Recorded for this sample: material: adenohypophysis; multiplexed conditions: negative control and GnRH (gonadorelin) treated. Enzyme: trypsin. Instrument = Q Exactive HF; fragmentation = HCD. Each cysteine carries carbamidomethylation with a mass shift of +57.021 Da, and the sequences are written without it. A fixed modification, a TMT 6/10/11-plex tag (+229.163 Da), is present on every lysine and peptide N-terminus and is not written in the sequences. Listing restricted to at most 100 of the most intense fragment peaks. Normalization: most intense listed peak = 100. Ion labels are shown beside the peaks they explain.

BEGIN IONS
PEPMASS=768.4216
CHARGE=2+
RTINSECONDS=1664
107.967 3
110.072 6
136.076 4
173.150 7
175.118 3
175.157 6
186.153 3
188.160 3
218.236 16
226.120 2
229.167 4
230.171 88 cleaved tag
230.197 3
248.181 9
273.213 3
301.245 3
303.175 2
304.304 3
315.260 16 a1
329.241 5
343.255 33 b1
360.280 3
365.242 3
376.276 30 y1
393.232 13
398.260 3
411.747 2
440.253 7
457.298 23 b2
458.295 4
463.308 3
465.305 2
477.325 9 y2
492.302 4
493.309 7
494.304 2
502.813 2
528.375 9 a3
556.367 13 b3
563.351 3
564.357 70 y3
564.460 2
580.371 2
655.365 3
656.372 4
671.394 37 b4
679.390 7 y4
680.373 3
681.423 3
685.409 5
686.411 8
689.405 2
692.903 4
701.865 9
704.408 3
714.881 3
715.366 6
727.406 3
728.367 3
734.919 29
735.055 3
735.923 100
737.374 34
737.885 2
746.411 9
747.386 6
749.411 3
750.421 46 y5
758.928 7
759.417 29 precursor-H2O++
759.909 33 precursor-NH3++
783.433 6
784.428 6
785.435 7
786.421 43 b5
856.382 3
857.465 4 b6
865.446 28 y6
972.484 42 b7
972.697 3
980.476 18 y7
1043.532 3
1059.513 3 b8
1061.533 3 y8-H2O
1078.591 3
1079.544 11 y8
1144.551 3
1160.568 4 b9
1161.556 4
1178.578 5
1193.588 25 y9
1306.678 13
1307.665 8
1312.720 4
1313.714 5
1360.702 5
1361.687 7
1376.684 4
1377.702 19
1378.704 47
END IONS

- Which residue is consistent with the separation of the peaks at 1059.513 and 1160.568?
  For a gap of 101.055, the match is threonine (T), with residue mass 101.048.

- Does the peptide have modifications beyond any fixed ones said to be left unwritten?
  None.

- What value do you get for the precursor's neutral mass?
  Evaluating 2 × (m/z − 1.00728) gives 1534.829 Da.

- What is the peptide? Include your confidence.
  LNVDDADSTK
How sure: secure, 99%
Also possible: nothing close